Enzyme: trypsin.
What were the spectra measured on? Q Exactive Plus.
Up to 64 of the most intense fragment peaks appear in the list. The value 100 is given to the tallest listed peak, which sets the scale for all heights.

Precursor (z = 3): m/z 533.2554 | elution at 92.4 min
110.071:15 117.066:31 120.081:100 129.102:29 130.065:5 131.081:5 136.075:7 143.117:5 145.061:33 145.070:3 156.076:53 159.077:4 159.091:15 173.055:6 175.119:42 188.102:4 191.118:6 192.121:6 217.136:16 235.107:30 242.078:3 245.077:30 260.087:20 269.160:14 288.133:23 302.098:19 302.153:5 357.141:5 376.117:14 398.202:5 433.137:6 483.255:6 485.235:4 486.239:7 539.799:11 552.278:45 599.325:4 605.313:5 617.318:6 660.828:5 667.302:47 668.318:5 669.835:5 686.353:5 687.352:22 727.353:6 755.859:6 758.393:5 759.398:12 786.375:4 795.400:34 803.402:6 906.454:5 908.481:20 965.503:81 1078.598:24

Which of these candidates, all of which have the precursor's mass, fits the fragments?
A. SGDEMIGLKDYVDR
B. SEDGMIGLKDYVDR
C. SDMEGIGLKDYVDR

Candidate A.

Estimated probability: 0.99
Fragment ions: 965.503 y8, 667.302 y5, 552.278 y4, 175.119 y1, 795.400 y6, 145.061 b2, 117.066 a2, 245.077 internal DE, 1078.598 y9, 260.087 b3, 908.481 y7, 302.098 internal GDE, 376.117 internal DEM, 539.799 y9^2+, 136.075 imm. Y, 755.859 y13^2+, 433.137 internal GDEM, 483.255 y8^2+, 173.055 internal GD, 727.353 y12^2+, 398.202 y6^2+, 302.153 internal MIG, 660.828 y11-18^2+, 669.835 y11^2+, 605.313 y10^2+, 485.235 y12^3+, 242.078 b3-18